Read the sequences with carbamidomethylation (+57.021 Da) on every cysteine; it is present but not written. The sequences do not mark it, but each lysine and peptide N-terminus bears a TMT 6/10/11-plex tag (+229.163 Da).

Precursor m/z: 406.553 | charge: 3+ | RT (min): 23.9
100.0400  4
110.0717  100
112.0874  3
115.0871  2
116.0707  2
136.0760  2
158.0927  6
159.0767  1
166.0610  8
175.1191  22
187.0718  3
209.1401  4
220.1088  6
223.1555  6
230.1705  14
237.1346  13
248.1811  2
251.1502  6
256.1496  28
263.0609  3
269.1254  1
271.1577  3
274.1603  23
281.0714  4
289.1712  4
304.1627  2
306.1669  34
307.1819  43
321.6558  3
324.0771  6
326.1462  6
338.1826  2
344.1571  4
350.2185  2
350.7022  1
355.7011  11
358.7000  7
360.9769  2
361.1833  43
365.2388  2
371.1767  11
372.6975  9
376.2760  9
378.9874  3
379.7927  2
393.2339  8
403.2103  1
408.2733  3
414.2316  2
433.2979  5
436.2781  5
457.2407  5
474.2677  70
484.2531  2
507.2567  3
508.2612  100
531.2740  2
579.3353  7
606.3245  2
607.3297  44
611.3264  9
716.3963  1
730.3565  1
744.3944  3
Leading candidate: YDVHLGER
Confidence: almost certain
Intensity explained: 72%
Bonds covered: 7 of 7
Protein match: Triacylglycerol hydrolase DDHD2 (Ddhd2, Q80Y98)
Order taken from the database: none
Fragment matches: 508.2612 is b2; 110.0717 is immonium H; 474.2677 is y4; 607.3297 is b3; 361.1833 is y3; 306.1669 is y5^2; 175.1191 is y1; 230.1705 is tag ion; 237.1346 is int VH; 355.7011 is y6^2; 372.6975 is b4^2; 611.3264 is y5; 393.2339 is b1; 579.3353 is a3; 158.0927 is y1-17; 251.1502 is int HL; 223.1555 is int HL-28; 457.2407 is y4-17; 344.1571 is y3-17; 209.1401 is int VH-28; 744.3944 is b4; 112.0874 is immonium R-17; 187.0718 is int GE; 365.2388 is a1; 136.0760 is immonium Y; 350.2185 is int VHL; 304.1627 is y2; 716.3963 is a4; 159.0767 is int GE-28

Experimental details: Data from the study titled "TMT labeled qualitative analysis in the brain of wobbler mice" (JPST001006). The sample analysed here came from Mus musculus. Conditions of this sample: material: brain; tmt mix: wobbler and wild type; fraction: 5. Enzyme used for proteolysis: trypsin. Acquisition instrument: Q Exactive.